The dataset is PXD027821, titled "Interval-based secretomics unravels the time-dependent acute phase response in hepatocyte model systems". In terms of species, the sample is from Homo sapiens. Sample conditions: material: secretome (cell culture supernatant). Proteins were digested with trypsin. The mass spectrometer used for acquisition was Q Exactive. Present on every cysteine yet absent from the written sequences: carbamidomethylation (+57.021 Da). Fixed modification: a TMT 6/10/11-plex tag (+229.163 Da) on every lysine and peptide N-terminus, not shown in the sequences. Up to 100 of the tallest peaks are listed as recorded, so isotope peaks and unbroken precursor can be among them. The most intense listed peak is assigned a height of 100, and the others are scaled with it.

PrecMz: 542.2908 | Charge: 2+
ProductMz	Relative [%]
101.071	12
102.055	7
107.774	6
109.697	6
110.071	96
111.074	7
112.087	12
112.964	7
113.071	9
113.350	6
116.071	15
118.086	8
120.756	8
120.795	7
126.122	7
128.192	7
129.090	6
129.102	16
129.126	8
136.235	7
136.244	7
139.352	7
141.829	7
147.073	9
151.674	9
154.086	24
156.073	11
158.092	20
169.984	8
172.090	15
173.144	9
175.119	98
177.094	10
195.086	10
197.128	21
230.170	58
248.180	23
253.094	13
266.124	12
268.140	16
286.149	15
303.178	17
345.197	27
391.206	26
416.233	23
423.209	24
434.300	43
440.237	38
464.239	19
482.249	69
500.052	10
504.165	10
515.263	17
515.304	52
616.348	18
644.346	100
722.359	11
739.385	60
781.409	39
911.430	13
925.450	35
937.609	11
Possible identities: {"DAVEHQR": 0.99}
Calculated mass: 1082.5672 Da
Mass error: -0.1 ppm
Taxon: Homo sapiens
Observed mass: 1082.567 Da
Order not shown by the fragments: none
Peak identities: 175.119: y1; 303.178: y2; 440.237: y3; 739.385: y6; 345.197: b1; 416.233: b2; 515.304: b3; 644.346: b4; 781.409: b5; 391.206: b5^2; 158.092: y1-NH3; 286.149: y2-NH3; 423.209: y3-NH3; 722.359: y6-NH3; 616.348: a4; 266.124: HQ internal; 101.071: imm Q; 102.055: imm E; 110.071: imm H; 112.087: imm R-NH3; 230.170: cleaved tag; 126.122: reporter; 129.126: reporter; 111.074: imm H M+1